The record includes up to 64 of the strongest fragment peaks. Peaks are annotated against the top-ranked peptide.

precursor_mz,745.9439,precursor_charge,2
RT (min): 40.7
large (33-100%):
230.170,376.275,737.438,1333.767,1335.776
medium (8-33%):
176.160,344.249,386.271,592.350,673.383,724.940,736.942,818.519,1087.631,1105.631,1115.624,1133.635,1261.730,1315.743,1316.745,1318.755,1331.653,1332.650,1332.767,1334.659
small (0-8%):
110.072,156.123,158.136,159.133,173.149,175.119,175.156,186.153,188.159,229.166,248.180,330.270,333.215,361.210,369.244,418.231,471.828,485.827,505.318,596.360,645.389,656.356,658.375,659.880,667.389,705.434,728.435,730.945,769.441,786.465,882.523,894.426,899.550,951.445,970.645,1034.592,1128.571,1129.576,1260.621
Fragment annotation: {"y(1) +K[+229.1629]": 376.275, "y(2) +E": 505.318, "y(3) +S": 592.350, "y(4) +I": 705.434, "y(5) +I": 818.519, "y(7) +SE": 1034.592, "y(8) +A": 1105.631, "b(1) +[+229.1629]-R": 386.271, "b(4) +ASE": 673.383, "b(5) +I": 786.465, "b(6) +I": 899.550, "b(8) +SE": 1115.624, "b(4)-NH3": 656.356, "b(5)-NH3": 769.441, "b(6)-NH3": 882.523, "a(4)": 645.389, "a(8)": 1087.631, "prec-H2O++": 736.942, "prec-NH3++": 737.438, "intact tag": 230.170}
Rank 1: [+229.1629]-RASEIISEK[+229.1629]
ID confidence: 99%
PTMs: a TMT 6/10/11-plex tag on the N-terminus and a TMT 6/10/11-plex tag on K9; Formula: C59[13C]8H117N15[15N]2O20; Error: -9.2 ppm; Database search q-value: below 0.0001; Species: Equus caballus; Precursor neutral mass: 1489.873 Da

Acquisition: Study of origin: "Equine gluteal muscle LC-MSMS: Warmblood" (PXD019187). The biological source of the sample is Equus caballus. The study asks which molecular changes drive myofibrillar myopathy (MFM) in Warmblood horses. Gluteus medius biopsies from 5 MFM and 4 control Warmblood horses were profiled by TMT10 quantitative proteomics alongside a separate mRNA-seq dataset. The sample: strain: Warmblood; material: gluteus medius muscle; mixed groups: myofibrillar myopathy and control horses in one TMT10 set; extract: RIPA buffer protein extract, tryptic peptides. The enzyme used for digestion was trypsin. The instrument used was Q Exactive HF.